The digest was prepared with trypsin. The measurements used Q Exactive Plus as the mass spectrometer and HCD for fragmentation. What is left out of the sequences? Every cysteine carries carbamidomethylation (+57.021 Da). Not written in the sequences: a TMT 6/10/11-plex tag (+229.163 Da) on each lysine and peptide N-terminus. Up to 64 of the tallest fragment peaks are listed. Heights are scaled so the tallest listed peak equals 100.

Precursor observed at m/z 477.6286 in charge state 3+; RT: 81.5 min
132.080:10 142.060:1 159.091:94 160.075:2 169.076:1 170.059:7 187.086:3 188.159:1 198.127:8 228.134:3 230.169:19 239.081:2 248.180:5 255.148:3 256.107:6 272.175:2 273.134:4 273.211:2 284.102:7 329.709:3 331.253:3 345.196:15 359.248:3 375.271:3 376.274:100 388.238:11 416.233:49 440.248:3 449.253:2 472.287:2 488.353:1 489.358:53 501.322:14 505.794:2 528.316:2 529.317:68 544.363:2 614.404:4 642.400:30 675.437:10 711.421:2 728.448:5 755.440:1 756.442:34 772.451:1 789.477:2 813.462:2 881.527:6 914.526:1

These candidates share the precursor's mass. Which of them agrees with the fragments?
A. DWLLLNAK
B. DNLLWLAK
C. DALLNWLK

The peptide is DALLNWLK (C). How many b and y ions does each candidate match? 2 for A, 2 for B and 9 for C.

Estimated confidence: 99%
Labelled peaks: 376.27 = y1 | 489.36 = y2 | 675.44 = y3 | 789.48 = y4 | 345.20 = b1 | 416.23 = b2 | 529.32 = b3 | 642.40 = b4 | 756.44 = b5 | 359.25 = y1-NH3 | 329.71 = y3-NH3^2 | 772.45 = y4-NH3 | 388.24 = a2 | 501.32 = a3 | 614.40 = a4 | 728.45 = a5 | 228.13 = int LN | 159.09 = imm(W) | 230.17 = whole tag